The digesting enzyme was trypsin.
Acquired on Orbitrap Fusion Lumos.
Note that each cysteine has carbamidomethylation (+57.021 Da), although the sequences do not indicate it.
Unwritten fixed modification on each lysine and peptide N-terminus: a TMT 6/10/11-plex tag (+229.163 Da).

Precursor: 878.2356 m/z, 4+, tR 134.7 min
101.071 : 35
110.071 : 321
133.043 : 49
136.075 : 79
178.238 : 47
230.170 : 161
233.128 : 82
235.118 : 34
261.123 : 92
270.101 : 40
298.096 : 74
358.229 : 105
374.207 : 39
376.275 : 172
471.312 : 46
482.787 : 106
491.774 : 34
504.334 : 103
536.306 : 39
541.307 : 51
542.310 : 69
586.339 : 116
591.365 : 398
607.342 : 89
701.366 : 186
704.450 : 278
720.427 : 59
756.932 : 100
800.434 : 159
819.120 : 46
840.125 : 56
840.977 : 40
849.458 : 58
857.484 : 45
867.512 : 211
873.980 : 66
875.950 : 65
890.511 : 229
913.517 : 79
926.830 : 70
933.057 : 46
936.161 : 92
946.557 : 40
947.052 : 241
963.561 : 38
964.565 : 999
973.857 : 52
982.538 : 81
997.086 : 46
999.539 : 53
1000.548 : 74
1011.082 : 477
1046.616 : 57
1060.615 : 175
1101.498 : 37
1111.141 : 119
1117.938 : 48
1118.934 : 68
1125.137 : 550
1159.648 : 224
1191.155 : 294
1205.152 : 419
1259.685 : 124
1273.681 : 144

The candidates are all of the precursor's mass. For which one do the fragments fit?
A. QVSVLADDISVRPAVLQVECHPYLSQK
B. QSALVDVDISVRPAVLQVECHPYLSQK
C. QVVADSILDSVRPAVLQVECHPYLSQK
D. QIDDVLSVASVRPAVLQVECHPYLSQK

QIDDVLSVASVRPAVLQVECHPYLSQK, candidate D. Matches among the b and y ions: 21 for A, 21 for B, 21 for C and 27 for D.

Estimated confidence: firm
Peaks accounted for:
| m/z | ion |
|---|---|
| 101.07 | Imm-Q |
| 110.07 | Imm-H |
| 133.04 | Imm-C(cam) |
| 136.08 | Imm-Y |
| 230.17 | cleaved tag |
| 233.13 | internal PY-CO |
| 235.12 | internal HP |
| 261.12 | internal PY |
| 270.10 | internal CH-CO |
| 298.10 | internal CH |
| 358.23 | b1 |
| 374.21 | internal PYL |
| 376.28 | y1 |
| 471.31 | b2 |
| 482.79 | y6²⁺ |
| 504.33 | y2 |
| 542.31 | y7-H2O²⁺ |
| 586.34 | b3 |
| 591.37 | y3 |
| 701.37 | b4 |
| 704.45 | y4 |
| 756.93 | b12²⁺ |
| 800.43 | b5 |
| 840.98 | b14²⁺ |
| 849.46 | b21³⁺ |
| 867.51 | y5 |
| 873.98 | precursor-NH3⁴⁺ |
| 890.51 | b15²⁺ |
| 913.52 | b6 |
| 936.16 | b23³⁺ |
| 946.56 | y6-H2O |
| 947.05 | b16²⁺ |
| 964.57 | y6 |
| 973.86 | b24³⁺ |
| 982.54 | b7-H2O |
| 999.54 | y15²⁺ |
| 1000.55 | b7 |
| 1011.08 | b17²⁺ |
| 1060.62 | b18²⁺ |
| 1125.14 | b19²⁺ |
| 1205.15 | b20²⁺ |
| 1273.68 | b21²⁺ |